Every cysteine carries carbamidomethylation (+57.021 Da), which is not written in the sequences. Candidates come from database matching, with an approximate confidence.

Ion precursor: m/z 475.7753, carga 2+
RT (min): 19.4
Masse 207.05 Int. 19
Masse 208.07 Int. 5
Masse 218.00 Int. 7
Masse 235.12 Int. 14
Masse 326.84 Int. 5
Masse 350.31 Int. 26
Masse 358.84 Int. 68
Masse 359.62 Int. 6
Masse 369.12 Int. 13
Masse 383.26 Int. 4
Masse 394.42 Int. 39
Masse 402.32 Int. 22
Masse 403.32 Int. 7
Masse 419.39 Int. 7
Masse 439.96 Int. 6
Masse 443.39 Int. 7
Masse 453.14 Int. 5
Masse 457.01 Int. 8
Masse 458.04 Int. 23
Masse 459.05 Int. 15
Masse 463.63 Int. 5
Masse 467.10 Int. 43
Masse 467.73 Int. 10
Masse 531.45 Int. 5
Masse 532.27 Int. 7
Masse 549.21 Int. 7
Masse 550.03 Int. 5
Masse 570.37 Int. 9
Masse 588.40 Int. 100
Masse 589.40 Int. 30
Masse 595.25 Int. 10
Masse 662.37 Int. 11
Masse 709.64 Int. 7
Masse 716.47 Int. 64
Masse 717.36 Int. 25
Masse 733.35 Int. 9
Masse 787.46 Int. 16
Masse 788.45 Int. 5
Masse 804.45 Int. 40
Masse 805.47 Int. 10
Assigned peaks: 588.40 (y6); 358.84 (y7^2); 716.47 (y7); 467.10 (p-H2O^2); 804.45 (b8); 394.42 (y8^2); 589.40 (y6 M+1); 717.36 (y7 M+1); 402.32 (y4); 207.05 (a2); 787.46 (y8); 235.12 (b2); 662.37 (b6); 805.47 (b8 M+1); 467.73 (p-NH3^2); 733.35 (b7); 570.37 (y6-H2O); 532.27 (b5-NH3); 549.21 (b5); 788.45 (y8 M+1)
Assignment: YAKGELAAK
Est. probability: 99%
Competing matches: none
PTMs: none
Molecular formula: C43H71N11O13
Calculated monoisotopic mass: 949.5233 Da
Observed mass: 949.536 Da

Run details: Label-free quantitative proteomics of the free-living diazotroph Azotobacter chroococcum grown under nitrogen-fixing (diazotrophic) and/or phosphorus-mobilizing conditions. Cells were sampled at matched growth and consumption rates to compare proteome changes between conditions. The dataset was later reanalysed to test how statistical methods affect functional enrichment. Sample details: organism: Azotobacter chroococcum; strain: NCIMB 8003; material: cells. Digestion protease: trypsin. Precursors were fragmented using CID; instrument: Orbitrap Fusion. MS2 resolution: low (0.5 m/z tolerance).